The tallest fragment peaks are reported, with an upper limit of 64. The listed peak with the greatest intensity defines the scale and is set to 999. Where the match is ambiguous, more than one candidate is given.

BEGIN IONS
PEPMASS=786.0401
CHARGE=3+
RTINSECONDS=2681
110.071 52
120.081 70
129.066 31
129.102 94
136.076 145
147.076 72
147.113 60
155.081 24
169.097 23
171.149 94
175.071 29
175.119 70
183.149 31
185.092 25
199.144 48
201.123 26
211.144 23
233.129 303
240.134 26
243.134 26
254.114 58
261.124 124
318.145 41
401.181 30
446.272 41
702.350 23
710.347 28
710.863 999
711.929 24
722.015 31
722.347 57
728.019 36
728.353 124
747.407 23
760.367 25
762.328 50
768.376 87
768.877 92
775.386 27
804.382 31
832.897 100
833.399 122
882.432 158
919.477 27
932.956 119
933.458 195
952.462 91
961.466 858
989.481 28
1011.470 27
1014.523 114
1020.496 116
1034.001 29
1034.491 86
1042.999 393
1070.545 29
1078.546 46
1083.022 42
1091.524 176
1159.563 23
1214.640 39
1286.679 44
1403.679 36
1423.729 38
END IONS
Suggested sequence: SSPYGTVEDPFRPAELC(+57.02)FGAR (99%)
Mods: carbamidomethylation on C17; Formula: C104H154N28O33S; Calculated mass: 2355.0954 Da; Matched intensity: 78%; Cleavages seen: 10 of 20; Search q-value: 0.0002; Observed mass: 2355.098 Da
Fragment ions:
ion	m/z
Imm-F	120.08
internal GA	129.07
Imm-Y	136.08
a2	147.08
internal PA	169.10
b2	175.07
y1	175.12
internal SP	185.09
internal TV	201.12
internal PY-CO	233.13
internal EL	243.13
b3-H2O	254.11
internal PY	261.12
internal PYG	318.15
y12-NH3^2+	702.35
y12^2+	710.86
y19^3+	728.02
y13^2+	768.38
y13^2+ iso1	768.88
y14^2+	832.90
y14^2+ iso1	833.40
y15^2+	882.43
y16^2+	932.96
y16^2+ iso1	933.46
y17-H2O^2+	952.46
y17^2+	961.47
y9	1020.50
y18-H2O^2+	1034.00
y18-NH3^2+	1034.49
y18^2+	1043.00
y19^2+	1091.52
y10-NH3	1159.56
y12-NH3	1403.68

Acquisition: The sample was prepared from Prevotella intermedia ATCC 25611 = DSM 20706. The sample: strain: ATCC 25611; medium: brain-heart infusion and tryptic soy broth with hemin, vitamin K and cysteine; time: 24 h growth. Digestion protease: trypsin. Measurements were performed with Orbitrap Fusion Lumos as the instrument.